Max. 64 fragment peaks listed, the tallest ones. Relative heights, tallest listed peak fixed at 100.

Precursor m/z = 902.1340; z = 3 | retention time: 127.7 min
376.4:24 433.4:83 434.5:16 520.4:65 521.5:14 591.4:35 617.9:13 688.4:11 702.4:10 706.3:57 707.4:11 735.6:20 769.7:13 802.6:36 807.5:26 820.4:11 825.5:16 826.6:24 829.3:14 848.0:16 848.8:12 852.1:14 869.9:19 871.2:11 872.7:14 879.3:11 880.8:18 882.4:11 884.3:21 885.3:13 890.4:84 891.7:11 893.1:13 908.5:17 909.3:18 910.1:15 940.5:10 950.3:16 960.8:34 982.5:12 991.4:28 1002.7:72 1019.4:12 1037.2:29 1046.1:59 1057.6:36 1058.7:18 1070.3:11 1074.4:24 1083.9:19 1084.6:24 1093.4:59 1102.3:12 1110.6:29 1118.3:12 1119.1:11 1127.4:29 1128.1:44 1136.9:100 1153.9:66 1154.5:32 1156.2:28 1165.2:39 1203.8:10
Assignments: b20++ or y9 = 1136.9, y2 = 433.4, y3 = 520.4, b19++ = 1093.4, y5 = 706.3, b21++ = 1165.2, b18++ = 1057.6, y4 = 591.4, y6 = 807.5, y1 = 376.4, y7 = 908.5, y2 isotope = 434.5, y3 isotope = 521.5, y5 isotope = 707.4, y5-H2O or a6 = 688.4, b8-H2O = 882.4
Possible identities:
1. TLDRETIATYQLYVETTDASGK[TMT6plex] [very high, 99%]
Calculated monoisotopic mass: 2703.3806 Da
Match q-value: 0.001
Precursor neutral mass: 2703.380 Da
Order taken from the database: T1-E15

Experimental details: The sample analysed here came from Mus musculus. Conditions of this sample: strain: C2C12; material: myoblast cells; treatment: APEX-galectin-1 proximity labeling; extract: streptavidin enrichment of biotinylated proteins. Proteins were proteolysed with trypsin. The instrument in this experiment was Orbitrap Fusion; ions were fragmented by CID. Fragments were measured at unit resolution, so match them within 0.5 m/z.